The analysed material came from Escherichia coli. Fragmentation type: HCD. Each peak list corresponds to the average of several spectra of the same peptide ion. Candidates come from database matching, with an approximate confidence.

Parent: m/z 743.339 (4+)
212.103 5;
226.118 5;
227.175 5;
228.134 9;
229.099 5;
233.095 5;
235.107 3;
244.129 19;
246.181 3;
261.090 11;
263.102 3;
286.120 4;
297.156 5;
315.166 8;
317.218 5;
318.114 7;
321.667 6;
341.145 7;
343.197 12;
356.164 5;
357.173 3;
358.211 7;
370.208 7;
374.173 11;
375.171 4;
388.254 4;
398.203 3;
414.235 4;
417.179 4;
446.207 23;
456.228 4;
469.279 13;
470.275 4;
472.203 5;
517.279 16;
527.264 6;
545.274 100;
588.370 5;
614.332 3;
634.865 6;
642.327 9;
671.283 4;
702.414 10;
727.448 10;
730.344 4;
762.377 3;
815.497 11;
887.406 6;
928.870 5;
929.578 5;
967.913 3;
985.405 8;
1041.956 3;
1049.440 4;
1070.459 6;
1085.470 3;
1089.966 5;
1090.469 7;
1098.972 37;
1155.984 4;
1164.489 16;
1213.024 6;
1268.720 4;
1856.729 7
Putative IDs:
1. KDAMVPMGGLLCMKDNSFFDVYTECR | 90%
Mods: none
Elemental formula: C128H200N32O39S5
Theoretical neutral mass: 2969.3254 Da
Explained intensity: 44%
Bonds covered: 7 of 25
Peak annotations: b5 = 545.27 | b4 = 446.21 | b2 = 244.13 | a5 = 517.28 | b6 = 642.33 | int(GGL) = 228.13 | b3 = 315.17 | int(DAM) = 318.11 | b9 = 887.41 | b6^2+ = 321.67 | b5-18 = 527.26 | b2-18 = 226.12 | b3-18 = 297.16 | y5 = 671.28 | int(DAMV) = 417.18 | int(MKD) = 375.17 | int(PMG) = 286.12 | int(PMGGL) = 456.23 | a6 = 614.33